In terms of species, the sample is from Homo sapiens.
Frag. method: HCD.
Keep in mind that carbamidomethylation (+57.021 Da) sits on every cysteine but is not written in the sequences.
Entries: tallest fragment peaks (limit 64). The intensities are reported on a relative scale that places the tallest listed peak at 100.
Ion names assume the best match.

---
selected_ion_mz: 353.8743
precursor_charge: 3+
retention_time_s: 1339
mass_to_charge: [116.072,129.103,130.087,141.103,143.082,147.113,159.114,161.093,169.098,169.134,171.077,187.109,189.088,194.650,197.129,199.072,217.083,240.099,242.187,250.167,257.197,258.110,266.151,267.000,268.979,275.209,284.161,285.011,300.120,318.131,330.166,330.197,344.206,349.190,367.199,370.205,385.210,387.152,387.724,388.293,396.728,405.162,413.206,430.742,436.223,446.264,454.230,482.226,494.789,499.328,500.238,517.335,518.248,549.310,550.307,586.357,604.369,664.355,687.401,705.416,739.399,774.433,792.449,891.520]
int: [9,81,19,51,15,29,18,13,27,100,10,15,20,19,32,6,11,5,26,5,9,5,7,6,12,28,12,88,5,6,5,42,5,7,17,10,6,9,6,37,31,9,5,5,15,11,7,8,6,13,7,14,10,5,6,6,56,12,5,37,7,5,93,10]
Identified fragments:
147.113	y1 +K
275.209	y2 +K
388.293	y3 +L
194.650	y3++
517.335	y4 +E
604.369	y5 +S
705.416	y6 +T
792.449	y7 +S
396.728	y7++
891.520	y8 +V
446.264	y8++
494.789	y9++ +P
330.197	y9+++
169.098	b2 +AP
129.103	y1-H2O
130.087	y1-NH3
257.197	y2-H2O
499.328	y4-H2O
250.167	y4-H2O++
586.357	y5-H2O
687.401	y6-H2O
344.206	y6-H2O++
774.433	y7-H2O
387.724	y7-H2O++
141.103	a2
159.114	internal-VS-CO
161.093	internal-ST-CO
169.134	internal-PV-CO
171.077	internal-ST-H2O
187.109	internal-VS
189.088	internal-ST
197.129	internal-PV
199.072	internal-SE-H2O
217.083	internal-SE
242.187	internal-LK
266.151	internal-PVS-H2O
284.161	internal-PVS
300.120	internal-TSE-H2O
318.131	internal-TSE
330.166	internal-SEL
385.210	internal-PVST
405.162	internal-STSE
Leading candidate: APVSTSELKK (99%)
Modified residues: none | Precursor mass error: +3.7 ppm | Bonds covered: 9 of 9 | From protein: Tyrosine-protein kinase BTK (BTK, Q06187) | Position in protein: 209-218 | Taxon: Homo sapiens | Measured neutral mass: 1058.601 Da | Residues the ladder does not order: none